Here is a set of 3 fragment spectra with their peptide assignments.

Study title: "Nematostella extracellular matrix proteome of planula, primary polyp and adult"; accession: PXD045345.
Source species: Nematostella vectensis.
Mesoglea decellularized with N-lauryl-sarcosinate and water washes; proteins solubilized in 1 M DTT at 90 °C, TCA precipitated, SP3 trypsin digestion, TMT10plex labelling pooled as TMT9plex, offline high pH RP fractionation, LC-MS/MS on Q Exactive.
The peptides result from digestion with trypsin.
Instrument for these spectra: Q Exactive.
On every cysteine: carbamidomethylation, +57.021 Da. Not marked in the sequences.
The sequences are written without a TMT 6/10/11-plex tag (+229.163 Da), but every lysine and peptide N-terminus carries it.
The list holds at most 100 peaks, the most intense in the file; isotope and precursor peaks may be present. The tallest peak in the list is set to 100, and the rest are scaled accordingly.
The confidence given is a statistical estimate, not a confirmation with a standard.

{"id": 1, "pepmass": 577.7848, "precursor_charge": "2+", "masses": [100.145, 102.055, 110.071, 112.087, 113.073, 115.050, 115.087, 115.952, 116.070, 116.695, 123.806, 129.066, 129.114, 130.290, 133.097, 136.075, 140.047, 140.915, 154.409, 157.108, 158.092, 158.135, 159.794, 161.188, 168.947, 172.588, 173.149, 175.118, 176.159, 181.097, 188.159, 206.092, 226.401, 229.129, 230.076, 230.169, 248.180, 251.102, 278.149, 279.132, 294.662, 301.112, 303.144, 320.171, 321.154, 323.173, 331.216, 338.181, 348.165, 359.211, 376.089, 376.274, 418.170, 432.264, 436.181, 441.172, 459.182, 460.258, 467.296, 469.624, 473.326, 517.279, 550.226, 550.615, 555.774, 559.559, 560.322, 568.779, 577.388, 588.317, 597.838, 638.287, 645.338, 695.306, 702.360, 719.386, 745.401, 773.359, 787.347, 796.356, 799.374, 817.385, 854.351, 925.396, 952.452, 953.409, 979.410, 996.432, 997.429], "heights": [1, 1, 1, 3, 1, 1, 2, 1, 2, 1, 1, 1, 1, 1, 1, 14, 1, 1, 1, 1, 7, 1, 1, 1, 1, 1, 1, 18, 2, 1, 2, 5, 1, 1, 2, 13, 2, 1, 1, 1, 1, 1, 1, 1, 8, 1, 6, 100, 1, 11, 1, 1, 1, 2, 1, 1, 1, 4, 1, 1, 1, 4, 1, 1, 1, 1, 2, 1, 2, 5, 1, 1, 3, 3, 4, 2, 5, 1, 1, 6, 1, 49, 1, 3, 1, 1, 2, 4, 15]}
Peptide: ETGAGGDYR
ID confidence: confident, 99%
Ion assignments: 102.06 = imm E, 112.09 = imm R-NH3, 115.05 = internal GG, 129.07 = internal GA, 129.11 = imm R, 136.08 = imm Y, 157.11 = y1-H2O, 158.09 = y1-NH3, 175.12 = y1, 230.08 = internal GGD, 230.17 = tag ion, 301.11 = internal AGGD, 320.17 = y2-H2O, 321.15 = y2-NH3, 331.22 = a1, 338.18 = y2, 359.21 = b1, 432.26 = a2, 436.18 = y3-NH3, 460.26 = b2, 517.28 = b3, 550.23 = y5-NH3, 560.32 = a4, 568.78 = precursor-H2O++, 588.32 = b4, 638.29 = y6, 645.34 = b5, 695.31 = y7, 702.36 = b6, 796.36 = y8, 799.37 = b7-H2O, 817.39 = b7

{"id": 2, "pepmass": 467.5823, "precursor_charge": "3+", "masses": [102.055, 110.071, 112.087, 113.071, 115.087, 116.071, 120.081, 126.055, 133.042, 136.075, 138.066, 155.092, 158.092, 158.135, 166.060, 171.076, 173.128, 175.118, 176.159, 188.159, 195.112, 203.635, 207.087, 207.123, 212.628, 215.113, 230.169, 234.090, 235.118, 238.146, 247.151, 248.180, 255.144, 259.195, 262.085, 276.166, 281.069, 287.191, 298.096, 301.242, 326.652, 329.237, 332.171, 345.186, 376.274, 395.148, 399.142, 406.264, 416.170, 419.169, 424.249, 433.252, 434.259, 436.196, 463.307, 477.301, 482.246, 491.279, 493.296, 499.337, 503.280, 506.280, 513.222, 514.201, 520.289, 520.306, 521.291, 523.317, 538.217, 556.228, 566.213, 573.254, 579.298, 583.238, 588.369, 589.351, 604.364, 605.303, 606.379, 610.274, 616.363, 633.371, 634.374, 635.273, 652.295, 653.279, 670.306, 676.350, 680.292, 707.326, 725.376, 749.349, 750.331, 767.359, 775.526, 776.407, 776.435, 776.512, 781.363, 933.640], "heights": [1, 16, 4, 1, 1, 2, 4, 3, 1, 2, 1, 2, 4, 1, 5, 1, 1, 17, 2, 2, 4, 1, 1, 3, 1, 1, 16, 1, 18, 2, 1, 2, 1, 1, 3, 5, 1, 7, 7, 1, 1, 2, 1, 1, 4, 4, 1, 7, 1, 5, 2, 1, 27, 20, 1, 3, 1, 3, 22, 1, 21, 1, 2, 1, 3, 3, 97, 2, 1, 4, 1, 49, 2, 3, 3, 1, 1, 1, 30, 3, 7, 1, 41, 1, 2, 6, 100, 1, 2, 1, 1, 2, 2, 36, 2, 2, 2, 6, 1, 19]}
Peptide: GFSLPPHCTR
ID confidence: confident, 99%
Ion assignments: 110.07 = imm H, 112.09 = imm R-NH3, 120.08 = imm F, 133.04 = imm C(cam), 158.09 = y1-NH3, 175.12 = y1, 195.11 = internal PP, 207.12 = internal PH-CO, 230.17 = tag ion, 234.09 = internal CT-CO, 235.12 = internal PH, 259.20 = a1, 262.09 = internal CT, 276.17 = y2, 287.19 = b1, 298.10 = internal HC, 326.65 = y5-H2O++, 332.17 = internal PPH, 395.15 = internal PHC, 399.14 = internal HCT, 406.26 = a2, 419.17 = y3-NH3, 434.26 = b2, 436.20 = y3, 493.30 = a3, 503.28 = b3-H2O, 521.29 = b3, 556.23 = y4-NH3, 573.25 = y4, 606.38 = a4, 616.36 = b4-H2O, 634.37 = b4, 652.30 = y5-H2O, 653.28 = y5-NH3, 670.31 = y5, 749.35 = y6-H2O, 750.33 = y6-NH3, 767.36 = y6

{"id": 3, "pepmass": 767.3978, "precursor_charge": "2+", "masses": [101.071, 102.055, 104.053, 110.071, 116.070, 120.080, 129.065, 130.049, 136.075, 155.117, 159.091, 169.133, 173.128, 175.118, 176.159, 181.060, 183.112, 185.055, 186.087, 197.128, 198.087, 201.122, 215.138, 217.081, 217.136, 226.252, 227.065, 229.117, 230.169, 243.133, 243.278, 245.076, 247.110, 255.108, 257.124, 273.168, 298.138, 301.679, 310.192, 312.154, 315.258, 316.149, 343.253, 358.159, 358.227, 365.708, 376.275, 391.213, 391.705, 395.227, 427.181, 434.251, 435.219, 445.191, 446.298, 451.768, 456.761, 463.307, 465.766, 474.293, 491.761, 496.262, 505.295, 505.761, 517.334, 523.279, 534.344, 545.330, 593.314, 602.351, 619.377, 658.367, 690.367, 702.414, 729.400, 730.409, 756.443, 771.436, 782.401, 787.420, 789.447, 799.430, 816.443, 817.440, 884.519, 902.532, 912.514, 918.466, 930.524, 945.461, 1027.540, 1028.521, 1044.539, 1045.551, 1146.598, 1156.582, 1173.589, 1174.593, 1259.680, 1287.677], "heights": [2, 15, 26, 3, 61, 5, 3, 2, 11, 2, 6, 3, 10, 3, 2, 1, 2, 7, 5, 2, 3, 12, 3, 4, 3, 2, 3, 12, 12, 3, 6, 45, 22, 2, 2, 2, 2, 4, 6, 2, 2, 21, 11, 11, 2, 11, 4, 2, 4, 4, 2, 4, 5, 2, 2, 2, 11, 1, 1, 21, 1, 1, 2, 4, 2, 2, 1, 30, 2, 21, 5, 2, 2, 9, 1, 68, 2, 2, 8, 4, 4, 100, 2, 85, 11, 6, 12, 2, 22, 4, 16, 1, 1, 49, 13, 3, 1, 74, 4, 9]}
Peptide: LMAGQSIDELMP
ID confidence: confident, 99%
Ion assignments: 101.07 = imm Q, 102.06 = imm E, 104.05 = imm M, 116.07 = y1, 129.07 = internal AG, 173.13 = internal SI-CO, 183.11 = internal SI-H2O, 186.09 = internal GQ, 201.12 = internal SI, 215.14 = internal EL-CO, 217.08 = internal DE-CO, 227.07 = internal DE-H2O, 229.12 = internal ID, 230.17 = tag ion, 243.13 = internal EL, 245.08 = internal DE, 247.11 = y2, 257.12 = internal AGQ, 298.14 = internal SID-H2O, 315.26 = a1, 316.15 = internal SID, 343.25 = b1, 358.16 = internal IDE, 445.19 = internal SIDE, 446.30 = a2, 474.29 = b2, 517.33 = a3, 545.33 = b3, 602.35 = b4, 702.41 = a5, 730.41 = b5, 789.45 = a6, 799.43 = b6-H2O, 817.44 = b6, 902.53 = a7, 912.51 = b7-H2O, 930.52 = b7, 1027.54 = b8-H2O, 1028.52 = b8-NH3, 1045.55 = b8, 1146.60 = a9, 1156.58 = b9-H2O, 1174.59 = b9, 1259.68 = a10, 1287.68 = b10